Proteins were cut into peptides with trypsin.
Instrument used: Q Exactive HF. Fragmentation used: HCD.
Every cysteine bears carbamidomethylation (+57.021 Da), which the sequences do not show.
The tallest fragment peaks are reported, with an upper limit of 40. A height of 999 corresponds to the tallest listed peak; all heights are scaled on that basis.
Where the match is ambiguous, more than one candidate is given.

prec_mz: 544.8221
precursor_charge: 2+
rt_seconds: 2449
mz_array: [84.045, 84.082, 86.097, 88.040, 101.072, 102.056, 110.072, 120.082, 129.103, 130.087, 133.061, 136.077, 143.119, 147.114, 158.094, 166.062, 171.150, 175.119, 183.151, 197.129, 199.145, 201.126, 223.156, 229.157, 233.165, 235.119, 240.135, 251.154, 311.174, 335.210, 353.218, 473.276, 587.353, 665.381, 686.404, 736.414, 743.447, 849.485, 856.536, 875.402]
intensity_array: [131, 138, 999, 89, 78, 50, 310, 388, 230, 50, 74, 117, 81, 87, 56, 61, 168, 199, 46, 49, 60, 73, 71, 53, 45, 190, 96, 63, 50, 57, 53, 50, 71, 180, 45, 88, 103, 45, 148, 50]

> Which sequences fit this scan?
[Gln->pyro-Glu]-QKIAPVFFR, probability 99%

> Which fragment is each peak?
imm(L/I)	86.097
imm(F)	120.082
y1	175.119
y5	665.381
imm(K-17)	84.082
a1	84.045
b2	240.135
y6	736.414
imm(Q)	101.072
b3-18	335.210
y1-17	158.094
b3	353.218
internal PV	197.129

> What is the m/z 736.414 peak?
m/z 736.414 is assigned as y6, that is, the last 6 residues (APVFFR), charge 1+.

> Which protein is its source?
3-hydroxyisobutyryl-CoA hydrolase, mitochondrial (HIBCH, Q6NVY1), residues 111 to 119.

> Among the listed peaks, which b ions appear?
b2 and b3.